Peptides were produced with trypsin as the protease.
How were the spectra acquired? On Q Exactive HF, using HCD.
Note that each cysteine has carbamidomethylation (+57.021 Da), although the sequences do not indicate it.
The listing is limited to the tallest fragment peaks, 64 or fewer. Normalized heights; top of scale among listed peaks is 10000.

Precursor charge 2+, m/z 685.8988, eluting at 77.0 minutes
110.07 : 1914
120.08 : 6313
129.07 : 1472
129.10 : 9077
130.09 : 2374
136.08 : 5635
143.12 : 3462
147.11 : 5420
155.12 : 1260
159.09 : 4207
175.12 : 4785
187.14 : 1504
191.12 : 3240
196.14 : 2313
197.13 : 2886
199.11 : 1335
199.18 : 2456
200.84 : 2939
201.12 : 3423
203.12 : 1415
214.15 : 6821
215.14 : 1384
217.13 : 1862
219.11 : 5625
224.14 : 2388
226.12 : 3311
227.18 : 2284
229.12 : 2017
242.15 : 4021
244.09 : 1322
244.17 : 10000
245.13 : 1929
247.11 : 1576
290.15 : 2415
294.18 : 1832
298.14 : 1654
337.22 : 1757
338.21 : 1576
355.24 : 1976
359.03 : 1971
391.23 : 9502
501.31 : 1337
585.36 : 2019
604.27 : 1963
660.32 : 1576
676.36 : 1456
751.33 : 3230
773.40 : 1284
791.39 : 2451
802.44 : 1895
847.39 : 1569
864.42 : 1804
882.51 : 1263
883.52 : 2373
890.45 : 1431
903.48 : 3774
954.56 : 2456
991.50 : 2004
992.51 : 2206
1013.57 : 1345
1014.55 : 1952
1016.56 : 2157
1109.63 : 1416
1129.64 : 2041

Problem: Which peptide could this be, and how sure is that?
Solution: QIIITSGSVIDPK, probability 0.99

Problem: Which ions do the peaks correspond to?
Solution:
- 147.11: y(1)
- 244.17: y(2)
- 802.44: y(8)
- 903.48: y(9)
- 1016.56: y(10)
- 1129.64: y(11)
- 242.15: b(2)
- 355.24: b(3)
- 129.10: y(1)-H2O
- 130.09: y(1)-NH3
- 224.14: b(2)-H2O
- 337.22: b(3)-H2O
- 338.21: b(3)-NH3
- 1109.63: b(11)-H2O
- 214.15: a(2)

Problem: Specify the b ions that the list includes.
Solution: b2 and b3.

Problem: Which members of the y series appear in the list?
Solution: y1, y2, y8, y9, y10 and y11.